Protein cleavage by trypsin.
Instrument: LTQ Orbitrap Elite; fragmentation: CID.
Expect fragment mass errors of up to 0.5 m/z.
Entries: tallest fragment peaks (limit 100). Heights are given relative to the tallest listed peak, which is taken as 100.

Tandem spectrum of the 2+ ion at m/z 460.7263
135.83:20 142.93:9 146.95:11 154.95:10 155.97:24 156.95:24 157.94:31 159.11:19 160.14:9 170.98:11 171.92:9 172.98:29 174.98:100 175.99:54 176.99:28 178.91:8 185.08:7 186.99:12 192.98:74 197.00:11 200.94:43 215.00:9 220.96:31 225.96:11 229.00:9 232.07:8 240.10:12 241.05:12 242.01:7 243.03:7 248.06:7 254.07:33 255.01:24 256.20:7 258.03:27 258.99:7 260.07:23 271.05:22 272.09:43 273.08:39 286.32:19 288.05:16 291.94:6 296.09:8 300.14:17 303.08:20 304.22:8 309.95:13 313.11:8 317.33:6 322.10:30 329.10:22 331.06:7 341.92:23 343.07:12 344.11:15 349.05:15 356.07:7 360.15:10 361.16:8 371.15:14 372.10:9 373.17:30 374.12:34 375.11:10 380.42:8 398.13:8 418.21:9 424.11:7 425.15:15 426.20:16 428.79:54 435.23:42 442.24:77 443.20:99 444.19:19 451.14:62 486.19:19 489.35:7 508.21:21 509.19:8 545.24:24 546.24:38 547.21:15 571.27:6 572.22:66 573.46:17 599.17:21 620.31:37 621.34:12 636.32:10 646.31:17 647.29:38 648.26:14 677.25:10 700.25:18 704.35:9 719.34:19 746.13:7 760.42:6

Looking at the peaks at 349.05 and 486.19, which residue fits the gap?
The spacing comes out at 137.14. That corresponds to histidine (H), residue mass 137.06.

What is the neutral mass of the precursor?
The calculation (m/z − 1.00728) × 2 returns 919.438 Da.

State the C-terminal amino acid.
Arginine, written R.

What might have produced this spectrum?
GYQHIM[Oxidation]R [0.99]

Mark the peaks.
immonium Y (135.83), y1+ (174.98), a2+ (192.98), b2+ (220.96), y2+ (322.10), b3-H2O+ (331.06), b3+ (349.05), y3+ (435.23), b4+ (486.19), a5+ (571.27), y4+ (572.22), b5+ (599.17), y5+ (700.25), b6+ (746.13)

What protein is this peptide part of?
Leucine-specific-binding protein (livK, P04816), residues 133 to 139.